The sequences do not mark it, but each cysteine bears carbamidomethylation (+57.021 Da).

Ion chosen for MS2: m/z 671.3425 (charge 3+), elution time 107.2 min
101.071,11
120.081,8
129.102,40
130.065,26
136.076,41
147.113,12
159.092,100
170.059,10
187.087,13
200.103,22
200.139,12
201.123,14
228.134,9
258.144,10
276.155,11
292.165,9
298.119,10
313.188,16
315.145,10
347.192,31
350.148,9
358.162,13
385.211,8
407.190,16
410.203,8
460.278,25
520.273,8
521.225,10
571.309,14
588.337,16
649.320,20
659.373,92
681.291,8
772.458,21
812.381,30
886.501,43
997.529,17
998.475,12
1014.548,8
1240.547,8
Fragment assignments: 147.113 = y1+ +K, 276.155 = y2+ +E, 347.192 = y3+ +A, 460.278 = y4+ +I, 588.337 = y5+ +Q, 659.373 = y6+ +A, 772.458 = y7+ +I, 886.501 = y8+ +N, 1014.548 = y9+ +Q, 292.165 = b2+ +YK, 407.190 = b3+ +D, 520.273 = b4+ +I, 649.320 = b5+ +E, 812.381 = b6+ +Y, 998.475 = b7+ +W, 1240.547 = b9+ +QN, 129.102 = y1-H2O+, 258.144 = y2-H2O+, 571.309 = y5-NH3+, 997.529 = y9-NH3+, 200.103 = int. AQ, 200.139 = int. NI-CO, 228.134 = int. NI, 313.188 = int. IAQ, 315.145 = int. WQ, 350.148 = int. YW, 358.162 = int. DIE, 521.225 = int. DIEY, 101.071 = imm Q, 136.076 = imm Y, 159.092 = imm W
Best candidate: YKDIEYWQNIAQIAEK (0.99)
Mods: none; Error: +0.3 ppm; Intensity explained: 87%; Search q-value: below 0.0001; Protein: Monooxygenase (HCBAA847_2291, A0AAI8QHA4); Protein's organism: Helicobacter cinaedi; Neutral mass: 2011.006 Da; Order taken from the database: Y1-K2

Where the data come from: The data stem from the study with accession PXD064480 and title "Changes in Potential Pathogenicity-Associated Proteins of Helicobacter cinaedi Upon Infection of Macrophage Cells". Organism(s): Helicobacter cinaedi CCUG 18818 = ATCC BAA-847. Proteolysis was carried out with trypsin. Instrument | Q Exactive HF.